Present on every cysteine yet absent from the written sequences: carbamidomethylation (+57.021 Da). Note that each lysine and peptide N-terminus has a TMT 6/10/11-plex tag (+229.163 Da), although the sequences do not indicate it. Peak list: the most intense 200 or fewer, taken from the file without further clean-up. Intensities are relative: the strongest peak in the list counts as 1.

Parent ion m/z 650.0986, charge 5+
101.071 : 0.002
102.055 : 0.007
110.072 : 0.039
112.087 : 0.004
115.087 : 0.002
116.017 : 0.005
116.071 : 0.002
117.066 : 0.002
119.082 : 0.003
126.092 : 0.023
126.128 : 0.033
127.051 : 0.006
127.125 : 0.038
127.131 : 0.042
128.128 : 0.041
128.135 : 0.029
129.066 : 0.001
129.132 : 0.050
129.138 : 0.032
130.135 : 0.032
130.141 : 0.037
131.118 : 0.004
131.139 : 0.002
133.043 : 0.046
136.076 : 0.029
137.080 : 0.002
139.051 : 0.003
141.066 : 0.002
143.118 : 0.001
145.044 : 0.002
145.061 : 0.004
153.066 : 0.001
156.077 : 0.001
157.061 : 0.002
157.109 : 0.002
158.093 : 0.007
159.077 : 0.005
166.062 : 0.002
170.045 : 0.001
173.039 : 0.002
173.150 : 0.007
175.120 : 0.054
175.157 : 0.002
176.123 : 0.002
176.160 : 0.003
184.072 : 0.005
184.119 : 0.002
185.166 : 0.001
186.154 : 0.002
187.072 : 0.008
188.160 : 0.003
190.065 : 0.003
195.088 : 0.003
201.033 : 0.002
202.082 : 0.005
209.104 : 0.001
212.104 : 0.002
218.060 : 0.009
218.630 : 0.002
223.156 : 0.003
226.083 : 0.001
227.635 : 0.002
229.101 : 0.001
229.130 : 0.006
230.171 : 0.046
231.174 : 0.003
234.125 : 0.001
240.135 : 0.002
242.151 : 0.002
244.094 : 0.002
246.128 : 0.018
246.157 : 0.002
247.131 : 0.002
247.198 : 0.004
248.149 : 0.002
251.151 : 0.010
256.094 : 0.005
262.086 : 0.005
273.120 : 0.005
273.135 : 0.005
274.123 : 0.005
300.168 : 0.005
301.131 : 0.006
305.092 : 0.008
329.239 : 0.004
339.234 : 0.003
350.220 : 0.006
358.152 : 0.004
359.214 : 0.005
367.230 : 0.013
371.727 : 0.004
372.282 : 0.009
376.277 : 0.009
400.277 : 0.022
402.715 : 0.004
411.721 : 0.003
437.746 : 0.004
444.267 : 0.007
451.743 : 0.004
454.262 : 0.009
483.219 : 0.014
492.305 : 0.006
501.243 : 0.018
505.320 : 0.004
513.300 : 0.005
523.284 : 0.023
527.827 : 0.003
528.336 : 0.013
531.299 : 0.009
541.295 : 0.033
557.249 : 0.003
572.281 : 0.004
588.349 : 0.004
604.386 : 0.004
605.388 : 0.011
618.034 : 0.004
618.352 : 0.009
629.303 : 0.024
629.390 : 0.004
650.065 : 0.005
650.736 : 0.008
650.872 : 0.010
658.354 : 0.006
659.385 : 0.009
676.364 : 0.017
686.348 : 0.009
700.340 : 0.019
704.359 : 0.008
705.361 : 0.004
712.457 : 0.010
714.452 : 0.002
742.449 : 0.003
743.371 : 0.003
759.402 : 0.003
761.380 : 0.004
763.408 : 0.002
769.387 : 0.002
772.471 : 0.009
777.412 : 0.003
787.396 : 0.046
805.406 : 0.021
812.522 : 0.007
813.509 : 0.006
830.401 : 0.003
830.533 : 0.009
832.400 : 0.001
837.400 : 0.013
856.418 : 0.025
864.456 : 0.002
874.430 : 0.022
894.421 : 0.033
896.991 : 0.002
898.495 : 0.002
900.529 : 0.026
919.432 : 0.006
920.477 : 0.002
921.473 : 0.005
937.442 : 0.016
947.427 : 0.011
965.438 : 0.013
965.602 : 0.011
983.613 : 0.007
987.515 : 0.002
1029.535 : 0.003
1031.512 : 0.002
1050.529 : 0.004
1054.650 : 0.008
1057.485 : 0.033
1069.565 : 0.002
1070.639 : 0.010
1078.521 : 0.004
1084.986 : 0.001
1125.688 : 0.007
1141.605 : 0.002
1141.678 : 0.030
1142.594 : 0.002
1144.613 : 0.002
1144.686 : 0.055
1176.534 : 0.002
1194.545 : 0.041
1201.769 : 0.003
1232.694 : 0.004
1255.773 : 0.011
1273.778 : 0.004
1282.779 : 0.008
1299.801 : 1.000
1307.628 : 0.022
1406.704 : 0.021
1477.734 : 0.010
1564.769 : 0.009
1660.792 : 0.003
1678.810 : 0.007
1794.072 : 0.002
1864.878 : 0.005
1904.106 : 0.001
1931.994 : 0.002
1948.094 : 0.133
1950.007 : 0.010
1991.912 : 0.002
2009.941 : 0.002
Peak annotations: 175.120 -> y1+ +R, 501.243 -> y4+ +PND, 572.281 -> y5+ +A, 629.303 -> y6+ +G, 700.340 -> y7+ +A, 837.400 -> y8+ +H, 894.421 -> y9+ +G, 1057.485 -> y10+ +Y, 1194.545 -> y11+ +H, 1307.628 -> y12+ +L, 1406.704 -> y13+ +V, 1477.734 -> y14+ +A, 1564.769 -> y15+ +S, 1678.810 -> y16+ +N, 1864.878 -> y18+ +GE, 1084.986 -> y21++ +CGS, 367.230 -> b1+ +H, 184.119 -> b1++, 454.262 -> b2+ +S, 227.635 -> b2++, 541.295 -> b3+ +S, 704.359 -> b4+ +Y, 805.406 -> b5+ +T, 965.438 -> b6+ +C, 483.219 -> b6++, 1078.521 -> b7+ +I, 157.109 -> y1-H2O+, 158.093 -> y1-NH3+, 273.120 -> y2-NH3+, 1176.534 -> y11-H2O+, 1660.792 -> y16-H2O+, 1991.912 -> y20-NH3+, 218.630 -> b2-H2O++, 523.284 -> b3-H2O+, 686.348 -> b4-H2O+, 787.396 -> b5-H2O+, 947.427 -> b6-H2O+, 339.234 -> a1+, 513.300 -> a3+, 676.364 -> a4+, 777.412 -> a5+, 937.442 -> a6+, 1050.529 -> a7+, 184.072 -> int GSG-H2O, 202.082 -> int GSG, 305.092 -> int CGS, 350.220 -> int VLH, 358.152 -> int HYG, 102.055 -> imm(E), 110.072 -> imm(H), 112.087 -> imm(R-NH3), 133.043 -> imm(C(cam)), 136.076 -> imm(Y), 230.171 -> whole tag, 126.128 -> reporter ion, 127.125 -> reporter ion, 127.131 -> reporter ion, 128.128 -> reporter ion, 128.135 -> reporter ion, 129.132 -> reporter ion, 129.138 -> reporter ion, 130.135 -> reporter ion, 130.141 -> reporter ion, 131.139 -> reporter ion, 137.080 -> imm(Y) isotope, 176.123 -> y1+ isotope, 231.174 -> whole tag isotope, 705.361 -> b4+ isotope
Ranking:
* HSSYTCICGSGENSAVLHYGHAGAPNDR (confident, 99%)
Mods: only the fixed ones
Precursor mass error: -0.1 ppm
Explained intensity: 38%
Bond coverage: 22 of 27
Protein match: Xaa-Pro dipeptidase (PEPD, P12955)
Location: 238-265
Protein's organism: Homo sapiens
Neutral mass: 3245.457 Da

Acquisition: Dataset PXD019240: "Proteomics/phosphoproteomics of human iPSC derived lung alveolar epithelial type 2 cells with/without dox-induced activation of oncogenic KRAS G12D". The sample was prepared from Homo sapiens. Peptides were produced with trypsin as the protease. Spectrometer: Q Exactive HF-X. Processing: isotope clusters collapsed and converted to charge 1; other peaks left as measured.